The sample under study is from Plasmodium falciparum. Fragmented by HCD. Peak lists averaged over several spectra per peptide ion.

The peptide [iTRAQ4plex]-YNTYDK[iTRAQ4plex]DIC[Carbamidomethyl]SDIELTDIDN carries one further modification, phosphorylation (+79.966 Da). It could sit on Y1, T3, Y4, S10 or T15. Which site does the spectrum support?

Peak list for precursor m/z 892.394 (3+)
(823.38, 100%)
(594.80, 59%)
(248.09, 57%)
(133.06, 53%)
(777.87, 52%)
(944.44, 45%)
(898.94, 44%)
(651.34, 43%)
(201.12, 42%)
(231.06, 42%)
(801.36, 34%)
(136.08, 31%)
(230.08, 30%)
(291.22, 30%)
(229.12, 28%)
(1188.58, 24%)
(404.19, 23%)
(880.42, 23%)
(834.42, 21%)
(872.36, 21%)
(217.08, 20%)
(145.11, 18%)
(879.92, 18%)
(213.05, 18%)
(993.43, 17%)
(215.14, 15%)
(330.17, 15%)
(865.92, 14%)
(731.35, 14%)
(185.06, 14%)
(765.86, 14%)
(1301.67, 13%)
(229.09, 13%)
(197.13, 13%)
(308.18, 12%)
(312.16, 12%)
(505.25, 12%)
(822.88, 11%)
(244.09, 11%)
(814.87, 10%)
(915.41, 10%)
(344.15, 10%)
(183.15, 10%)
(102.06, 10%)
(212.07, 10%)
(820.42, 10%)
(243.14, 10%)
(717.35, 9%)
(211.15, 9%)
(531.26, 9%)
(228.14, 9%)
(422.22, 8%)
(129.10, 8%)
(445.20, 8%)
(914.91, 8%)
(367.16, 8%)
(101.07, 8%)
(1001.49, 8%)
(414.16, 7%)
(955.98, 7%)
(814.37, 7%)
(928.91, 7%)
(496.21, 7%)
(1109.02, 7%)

Result: site S10, [iTRAQ4plex]-YNTYDK[iTRAQ4plex]DIC[Carbamidomethyl]S[Phospho]DIELTDIDN. b11++ at 872.36 and b13++ at 993.43 can be explained by S10 but not by T15. On the basis of b7++ at 594.80, b8++ at 651.34 and b7+ at 1188.58, the site that fits is S10, not Y4. Ion(s) b7++ at 594.80, b8++ at 651.34 and b7+ at 1188.58: match for S10, no match for T3.

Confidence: high
Interpreted peaks:
y1+: 133.06
y2+: 248.09
b1+: 308.18
b2+: 422.22
b5+: 801.36
b7+: 1188.58
b7++: 594.80
b8+: 1301.67
b8++: 651.34
b9++: 731.35
b11++: 872.36
b12++: 928.91
b13++: 993.43
y2-H2O+: 230.08
y2-NH3+: 231.06
y3-NH3+: 344.15
b3-H2O+: 505.25
b10-H3PO4++: 765.86
b11-H3PO4++: 823.38
b12-H3PO4++: 879.92
b13-H3PO4++: 944.44
b16-H3PO4++: 1109.02
LT-H2O internal: 197.13
DI-CO internal: 201.12
LT internal: 215.14
TD internal: 217.08
DI internal: 229.12
IE internal: 243.14
LTD-H2O internal: 312.16
LTD internal: 330.17
TDID internal: 445.20
E immonium: 102.06
Y immonium: 136.08
tag ion: 145.11
b12-H3PO4++ isotope: 880.42